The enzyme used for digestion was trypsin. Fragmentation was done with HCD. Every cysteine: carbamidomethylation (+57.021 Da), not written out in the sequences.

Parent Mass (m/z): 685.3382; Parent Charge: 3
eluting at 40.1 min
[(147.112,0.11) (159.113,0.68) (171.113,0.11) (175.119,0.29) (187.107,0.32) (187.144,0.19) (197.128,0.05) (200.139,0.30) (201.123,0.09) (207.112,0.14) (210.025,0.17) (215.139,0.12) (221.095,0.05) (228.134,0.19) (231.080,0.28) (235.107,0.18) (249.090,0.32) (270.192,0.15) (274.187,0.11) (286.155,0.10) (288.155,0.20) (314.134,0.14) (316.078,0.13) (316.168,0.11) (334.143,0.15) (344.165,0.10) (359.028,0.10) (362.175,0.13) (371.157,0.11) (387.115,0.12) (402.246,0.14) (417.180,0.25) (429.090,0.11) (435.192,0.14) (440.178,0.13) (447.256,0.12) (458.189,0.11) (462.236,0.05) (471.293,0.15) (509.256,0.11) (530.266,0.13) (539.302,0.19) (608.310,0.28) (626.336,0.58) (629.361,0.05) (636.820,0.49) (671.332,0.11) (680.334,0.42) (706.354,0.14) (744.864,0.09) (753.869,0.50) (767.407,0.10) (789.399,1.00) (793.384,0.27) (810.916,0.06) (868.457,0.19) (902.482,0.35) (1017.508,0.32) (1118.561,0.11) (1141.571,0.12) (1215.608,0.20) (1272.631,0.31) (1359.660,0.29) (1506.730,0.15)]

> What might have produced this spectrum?
* SVM[Oxidation]TLFSGPTDIYSHQVR (very high)

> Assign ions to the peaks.
a2 159.11, y1 175.12, b2 187.11, internal-TL-CO 187.14, internal-TL-H2O 197.13, internal-QV-CO 200.14, internal-FS-CO 207.11, internal-TL 215.14, internal-M[Oxidation]T-CO 221.10, internal-QV 228.13, internal-M[Oxidation]T-H2O 231.08, internal-FS 235.11, internal-M[Oxidation]T 249.09, y2 274.19, internal-PTD 314.13, b3 334.14, internal-M[Oxidation]TL-H2O 344.17, internal-M[Oxidation]TL 362.18, internal-GPTD 371.16, y3 402.25, b4-H2O 417.18, b4 435.19, y8 2+ 509.26, b5-H2O 530.27, y4 539.30, y10 2+ 608.31, y5 626.34, y11 2+ 636.82, y12-H2O 2+ 671.33, y12 2+ 680.33, y13-H2O 2+ 744.86, y13 2+ 753.87, y6 789.40, y7 902.48, y8 1017.51, y9 1118.56, y10 1215.61, y11 1272.63, y12 1359.66, y13 1506.73

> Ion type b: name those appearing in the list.
b2, b3 and b4.

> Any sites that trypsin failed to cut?
None present.